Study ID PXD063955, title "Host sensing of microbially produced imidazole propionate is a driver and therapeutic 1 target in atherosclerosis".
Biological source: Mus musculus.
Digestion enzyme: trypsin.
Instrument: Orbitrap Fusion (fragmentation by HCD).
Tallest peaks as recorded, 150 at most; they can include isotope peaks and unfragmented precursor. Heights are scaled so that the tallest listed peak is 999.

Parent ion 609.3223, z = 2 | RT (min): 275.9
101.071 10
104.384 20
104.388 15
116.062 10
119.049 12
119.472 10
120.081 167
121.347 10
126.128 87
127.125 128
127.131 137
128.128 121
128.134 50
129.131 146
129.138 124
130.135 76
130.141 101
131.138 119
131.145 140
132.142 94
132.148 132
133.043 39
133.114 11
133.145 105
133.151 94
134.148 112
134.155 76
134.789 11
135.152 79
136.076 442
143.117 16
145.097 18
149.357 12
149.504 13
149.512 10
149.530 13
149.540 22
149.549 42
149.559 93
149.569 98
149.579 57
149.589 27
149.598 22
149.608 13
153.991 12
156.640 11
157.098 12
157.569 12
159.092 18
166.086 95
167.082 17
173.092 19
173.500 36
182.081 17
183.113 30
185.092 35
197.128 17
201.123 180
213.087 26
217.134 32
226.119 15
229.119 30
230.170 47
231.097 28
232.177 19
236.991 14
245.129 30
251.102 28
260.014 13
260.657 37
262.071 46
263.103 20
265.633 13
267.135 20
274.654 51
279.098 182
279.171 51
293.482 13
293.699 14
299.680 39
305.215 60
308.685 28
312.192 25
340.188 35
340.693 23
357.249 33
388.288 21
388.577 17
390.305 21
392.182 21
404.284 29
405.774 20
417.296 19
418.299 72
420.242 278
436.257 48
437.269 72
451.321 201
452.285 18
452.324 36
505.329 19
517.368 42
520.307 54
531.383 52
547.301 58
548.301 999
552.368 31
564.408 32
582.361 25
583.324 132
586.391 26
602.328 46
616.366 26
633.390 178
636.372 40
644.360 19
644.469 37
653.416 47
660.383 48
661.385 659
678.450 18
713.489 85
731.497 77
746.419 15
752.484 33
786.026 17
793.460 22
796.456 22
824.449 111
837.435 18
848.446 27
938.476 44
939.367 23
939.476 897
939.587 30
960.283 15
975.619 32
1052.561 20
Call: [TMTpro]-DQIYDIF
Conf.: highly likely, 95%
Modifications: a TMTpro tag on the N-terminus; Error: +0.0 ppm; Protein match: Eukaryotic initiation factor 4A-I (Eif4a1, P60843); Location: 194-200; Neutral mass: 1216.630 Da; Specificity: one end was not made by the enzyme; Order not shown by the fragments: none
Ion assignments: y1 166.086, y2 279.171, b1 420.242, b2 548.301, b3 661.385, b4 824.449, b5 939.476, b6 1052.561, b3-17 644.360, a2 520.307, a3 633.390, a4 796.456, internal DI-28 201.123, internal DI 229.119, internal YD-28 251.102, internal YD 279.098, internal IYD 392.182, Q immonium 101.071, F immonium 120.081, Y immonium 136.076, tag ion 305.215, reporter 126.128, reporter 127.125, reporter 127.131, reporter 128.128, reporter 128.134, reporter 129.131, reporter 129.138, reporter 130.135, reporter 130.141, reporter 131.138, reporter 131.145, reporter 132.142, reporter 132.148, reporter 133.145, reporter 133.151, reporter 134.148, reporter 134.155, reporter 135.152